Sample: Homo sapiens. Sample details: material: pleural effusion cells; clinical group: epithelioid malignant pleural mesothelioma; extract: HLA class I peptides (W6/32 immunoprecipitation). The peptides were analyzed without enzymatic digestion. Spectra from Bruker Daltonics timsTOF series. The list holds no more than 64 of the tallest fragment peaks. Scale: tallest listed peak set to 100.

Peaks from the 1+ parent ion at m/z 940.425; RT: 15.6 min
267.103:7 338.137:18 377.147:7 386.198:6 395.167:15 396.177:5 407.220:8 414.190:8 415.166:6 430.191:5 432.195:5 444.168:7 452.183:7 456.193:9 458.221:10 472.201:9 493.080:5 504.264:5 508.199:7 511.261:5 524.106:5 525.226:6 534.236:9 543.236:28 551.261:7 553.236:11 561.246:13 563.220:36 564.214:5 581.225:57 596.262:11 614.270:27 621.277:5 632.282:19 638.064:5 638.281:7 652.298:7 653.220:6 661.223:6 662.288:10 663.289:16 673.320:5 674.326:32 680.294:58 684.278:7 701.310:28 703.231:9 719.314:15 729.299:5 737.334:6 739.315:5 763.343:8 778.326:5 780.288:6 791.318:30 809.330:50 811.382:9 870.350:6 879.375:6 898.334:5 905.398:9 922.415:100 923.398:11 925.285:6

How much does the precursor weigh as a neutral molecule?
939.418 Da = 1 × (m/z − 1.00728).

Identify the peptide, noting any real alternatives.
- EHAGGEVEL | 99%

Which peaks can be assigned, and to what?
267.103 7 b2
338.137 18 b3
377.147 7 b4-H2O
386.198 6 unknown
395.167 15 b4
396.177 5 b4 iso1
407.220 8 unknown
414.190 8 unknown
415.166 6 unknown
430.191 5 unknown
432.195 5 unknown
444.168 7 unknown
452.183 7 b5
456.193 9 unknown
458.221 10 unknown
472.201 9 unknown
493.080 5 unknown
504.264 5 unknown
508.199 7 unknown
511.261 5 unknown
524.106 5 unknown
525.226 6 unknown
534.236 9 unknown
543.236 28 unknown
551.261 7 unknown
553.236 11 a6
561.246 13 unknown
563.220 36 b6-H2O
564.214 5 b6-H2O iso1
581.225 57 b6
596.262 11 unknown
614.270 27 unknown
621.277 5 unknown
632.282 19 unknown
638.064 5 unknown
638.281 7 unknown
652.298 7 a7
653.220 6 unknown
661.223 6 unknown
662.288 10 b7-H2O
663.289 16 unknown
673.320 5 unknown
674.326 32 y7
680.294 58 b7
684.278 7 unknown
701.310 28 unknown
703.231 9 unknown
719.314 15 unknown
729.299 5 unknown
737.334 6 unknown
739.315 5 unknown
763.343 8 unknown
778.326 5 unknown
780.288 6 unknown
791.318 30 b8-H2O
809.330 50 b8
811.382 9 y8
870.350 6 unknown
879.375 6 unknown
898.334 5 unknown
905.398 9 unknown
922.415 100 p-H2O
923.398 11 p-NH3
925.285 6 unknown

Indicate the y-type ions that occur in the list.
y7 and y8.

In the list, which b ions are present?
b2, b3, b4, b5, b6, b7 and b8.

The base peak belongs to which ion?
The m/z 922.415 peak is p-H2O, meaning the whole peptide after loss of water.